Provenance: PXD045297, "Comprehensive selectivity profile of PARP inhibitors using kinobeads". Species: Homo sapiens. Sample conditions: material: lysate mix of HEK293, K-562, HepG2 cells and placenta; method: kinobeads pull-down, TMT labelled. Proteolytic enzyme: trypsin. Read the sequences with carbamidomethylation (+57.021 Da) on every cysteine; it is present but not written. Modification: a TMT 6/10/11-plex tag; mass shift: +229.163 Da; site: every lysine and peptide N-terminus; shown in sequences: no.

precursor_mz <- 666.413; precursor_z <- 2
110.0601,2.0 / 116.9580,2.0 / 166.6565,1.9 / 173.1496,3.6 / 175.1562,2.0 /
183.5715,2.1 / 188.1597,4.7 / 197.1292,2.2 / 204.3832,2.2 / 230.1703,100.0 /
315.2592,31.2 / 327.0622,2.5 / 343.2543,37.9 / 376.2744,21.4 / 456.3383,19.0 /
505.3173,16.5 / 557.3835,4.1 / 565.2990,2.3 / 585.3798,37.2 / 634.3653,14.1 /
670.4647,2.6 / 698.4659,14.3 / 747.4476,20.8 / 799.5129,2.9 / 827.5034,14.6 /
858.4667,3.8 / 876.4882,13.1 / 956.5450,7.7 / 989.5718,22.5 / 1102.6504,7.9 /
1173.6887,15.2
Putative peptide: ILELEEK - 85% / other - 15%
PTMs: only the fixed ones
Monoisotopic mass: 1330.8114 Da
Backbone bonds with an ion: 6 of 6
Precursor neutral mass: 1330.811 Da
Residues whose order the peaks leave open: none
Annotated peaks:
110.0601,2.0 none / 116.9580,2.0 none / 166.6565,1.9 none / 173.1496,3.6 none / 175.1562,2.0 none /
183.5715,2.1 none / 188.1597,4.7 none / 197.1292,2.2 none / 204.3832,2.2 none / 230.1703,100.0 cleaved tag /
315.2592,31.2 a1 / 327.0622,2.5 none / 343.2543,37.9 b1 / 376.2744,21.4 y1 / 456.3383,19.0 b2 /
505.3173,16.5 y2 / 557.3835,4.1 a3 / 565.2990,2.3 none / 585.3798,37.2 b3 / 634.3653,14.1 y3 /
670.4647,2.6 none / 698.4659,14.3 b4 / 747.4476,20.8 y4 / 799.5129,2.9 a5 / 827.5034,14.6 b5 /
858.4667,3.8 y5-H2O / 876.4882,13.1 y5 / 956.5450,7.7 b6 / 989.5718,22.5 y6 / 1102.6504,7.9 none /
1173.6887,15.2 none